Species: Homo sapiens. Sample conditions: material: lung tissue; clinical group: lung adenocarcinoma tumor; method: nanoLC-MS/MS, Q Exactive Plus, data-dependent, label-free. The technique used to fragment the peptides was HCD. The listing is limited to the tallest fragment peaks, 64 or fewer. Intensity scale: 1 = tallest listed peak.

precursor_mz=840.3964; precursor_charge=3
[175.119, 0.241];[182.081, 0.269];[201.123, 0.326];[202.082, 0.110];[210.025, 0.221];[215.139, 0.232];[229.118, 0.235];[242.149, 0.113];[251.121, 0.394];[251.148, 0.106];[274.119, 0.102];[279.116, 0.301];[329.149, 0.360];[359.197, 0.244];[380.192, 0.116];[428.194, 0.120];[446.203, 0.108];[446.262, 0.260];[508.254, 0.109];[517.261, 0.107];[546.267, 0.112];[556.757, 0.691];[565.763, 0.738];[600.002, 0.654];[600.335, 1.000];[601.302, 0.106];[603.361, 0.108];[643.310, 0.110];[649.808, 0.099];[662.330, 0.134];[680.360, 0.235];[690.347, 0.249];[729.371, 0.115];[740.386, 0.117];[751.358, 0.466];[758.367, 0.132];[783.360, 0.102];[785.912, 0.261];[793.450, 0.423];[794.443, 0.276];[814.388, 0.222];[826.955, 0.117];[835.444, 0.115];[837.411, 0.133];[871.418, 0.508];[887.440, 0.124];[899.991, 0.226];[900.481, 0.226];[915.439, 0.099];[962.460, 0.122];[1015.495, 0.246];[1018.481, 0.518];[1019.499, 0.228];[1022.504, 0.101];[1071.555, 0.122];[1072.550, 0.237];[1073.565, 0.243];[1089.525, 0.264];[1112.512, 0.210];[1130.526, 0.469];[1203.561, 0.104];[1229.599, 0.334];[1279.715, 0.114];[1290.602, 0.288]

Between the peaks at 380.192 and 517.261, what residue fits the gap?
Subtraction gives 137.069, which matches the residue mass of histidine (H) (137.059).

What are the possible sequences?
ELHHLQEQN(deam)VSNAFLDKGEFY [very likely]

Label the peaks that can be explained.
182.081  y1 +Y
329.149  y2 +F
643.310  y5 +KGE
871.418  y7 +LD
1018.481  y8 +F
1089.525  y9 +A
1203.561  y10 +N
1290.602  y11 +S
380.192  b3 +ELH
517.261  b4 +H
887.440  b7 +LQE
1015.495  b8 +Q
508.254  b8(2+)
1130.526  b9 +N(deam)
565.763  b9(2+)
1229.599  b10 +V
751.358  b13(2+) +SNA
740.386  b6-18
1112.512  b9-18
556.757  b9-18(2+)
649.808  b11-18(2+)
1022.504  b18-18(2+)
215.139  a2
201.123  LD-28 internal
202.082  SN internal
229.118  LD internal
242.149  LQ internal
251.148  LH internal